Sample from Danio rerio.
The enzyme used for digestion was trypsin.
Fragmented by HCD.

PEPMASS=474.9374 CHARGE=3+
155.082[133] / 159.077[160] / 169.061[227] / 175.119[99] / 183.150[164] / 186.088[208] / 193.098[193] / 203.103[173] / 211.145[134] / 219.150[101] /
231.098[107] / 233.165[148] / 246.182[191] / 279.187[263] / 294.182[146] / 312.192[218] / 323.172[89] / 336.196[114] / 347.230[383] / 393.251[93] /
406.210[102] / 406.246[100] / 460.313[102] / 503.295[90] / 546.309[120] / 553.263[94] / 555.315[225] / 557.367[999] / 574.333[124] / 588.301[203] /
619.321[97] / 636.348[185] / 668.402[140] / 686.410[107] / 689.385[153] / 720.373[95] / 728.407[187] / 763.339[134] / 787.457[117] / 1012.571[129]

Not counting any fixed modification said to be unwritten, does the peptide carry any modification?
No, none to report.

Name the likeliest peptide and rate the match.
GQKPPGATEPITVK
Assignment confidence: 0.99

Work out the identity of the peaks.
| m/z | ion |
|---|---|
| 155.08 | PG internal |
| 169.06 | b2-NH3 |
| 183.15 | PI-CO internal |
| 186.09 | b2 |
| 203.10 | TE-CO internal |
| 211.15 | PI internal |
| 231.10 | TE internal |
| 246.18 | y2 |
| 279.19 | y5^2 |
| 294.18 | PIT-H2O internal |
| 312.19 | PIT internal |
| 323.17 | PPGA internal |
| 347.23 | y3 |
| 460.31 | y4 |
| 546.31 | y11-H2O^2 |
| 553.26 | PPGATE internal |
| 555.32 | y11^2 |
| 557.37 | y5 |
| 619.32 | b7-NH3 |
| 636.35 | b7 |
| 668.40 | y6-H2O |
| 686.41 | y6 |
| 720.37 | b8-NH3 |
| 787.46 | y7 |
| 1012.57 | y10 |

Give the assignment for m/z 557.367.
For m/z 557.367, the assignment is y5: the last 5 residues (PITVK), charge 1+.

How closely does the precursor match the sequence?
The expected m/z is 474.9366, making the error +1.8 ppm.

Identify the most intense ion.
The signal at m/z 557.367 corresponds to y5, namely the last 5 residues (PITVK), charge 1+.